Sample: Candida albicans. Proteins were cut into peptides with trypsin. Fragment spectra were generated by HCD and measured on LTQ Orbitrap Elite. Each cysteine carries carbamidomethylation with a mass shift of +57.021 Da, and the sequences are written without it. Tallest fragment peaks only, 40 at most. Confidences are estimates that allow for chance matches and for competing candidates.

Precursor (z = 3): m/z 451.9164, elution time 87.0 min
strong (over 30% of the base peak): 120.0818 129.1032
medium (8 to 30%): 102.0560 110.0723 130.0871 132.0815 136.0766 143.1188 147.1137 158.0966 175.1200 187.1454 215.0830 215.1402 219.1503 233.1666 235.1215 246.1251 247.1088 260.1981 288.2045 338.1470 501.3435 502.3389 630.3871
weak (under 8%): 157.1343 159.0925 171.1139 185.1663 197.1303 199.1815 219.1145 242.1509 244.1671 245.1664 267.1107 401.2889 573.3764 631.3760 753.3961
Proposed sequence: GLPHGN[Deamidated]GFATILR
ID confidence: good, 85%
PTMs: deamidation on N6 | Calculated mass: 1352.7201 Da | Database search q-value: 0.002 | Stretches of unproven order: G1-L2, P3-F8
Fragment ions: immonium H (110.0723), immonium F (120.0818), a2 (143.1188), b2 (171.1139), y1 (175.1200), y2 (288.2045), y3 (401.2889), y4 (502.3389), y5 (573.3764)